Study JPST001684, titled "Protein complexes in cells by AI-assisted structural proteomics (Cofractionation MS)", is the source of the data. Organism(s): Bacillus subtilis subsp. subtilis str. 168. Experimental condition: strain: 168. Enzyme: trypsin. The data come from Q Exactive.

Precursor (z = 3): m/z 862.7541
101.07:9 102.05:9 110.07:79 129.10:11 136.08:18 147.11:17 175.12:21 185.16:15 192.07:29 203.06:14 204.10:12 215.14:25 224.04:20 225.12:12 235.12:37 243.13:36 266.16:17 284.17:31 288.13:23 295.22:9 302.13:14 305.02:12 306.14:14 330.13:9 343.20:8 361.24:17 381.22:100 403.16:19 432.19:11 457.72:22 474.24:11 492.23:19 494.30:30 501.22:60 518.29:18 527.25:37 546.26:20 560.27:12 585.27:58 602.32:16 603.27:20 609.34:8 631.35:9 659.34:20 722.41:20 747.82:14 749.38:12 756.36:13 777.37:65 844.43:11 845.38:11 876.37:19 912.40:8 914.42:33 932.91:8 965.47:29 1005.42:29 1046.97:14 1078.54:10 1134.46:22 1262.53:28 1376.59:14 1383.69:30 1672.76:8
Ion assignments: 147.11 = y1, 284.17 = y2, 381.22 = y3, 494.30 = y4, 609.34 = y5, 722.41 = y6, 777.37 = b7, 914.42 = b8, 457.72 = b8²⁺, 501.22 = b9²⁺, 747.82 = b13²⁺, 876.37 = b15²⁺, 932.91 = b16²⁺, 1046.97 = b18²⁺, 129.10 = y1-H2O, 266.16 = y2-H2O, 492.23 = b9-H2O²⁺, 749.38 = a7, 101.07 = imm Q, 110.07 = imm H, 136.08 = imm Y
Interpretation: RGMMTTVHSYTNDQQ(deam)ILDLPHK
Match confidence: 40%
Also possible: RGMMTTVHSYTNDQ(deam)QILDLPHK (prob. 40%)
Source protein: Glyceraldehyde-3-phosphate dehydrogenase 1 (gapA, P09124)
Location: 172-193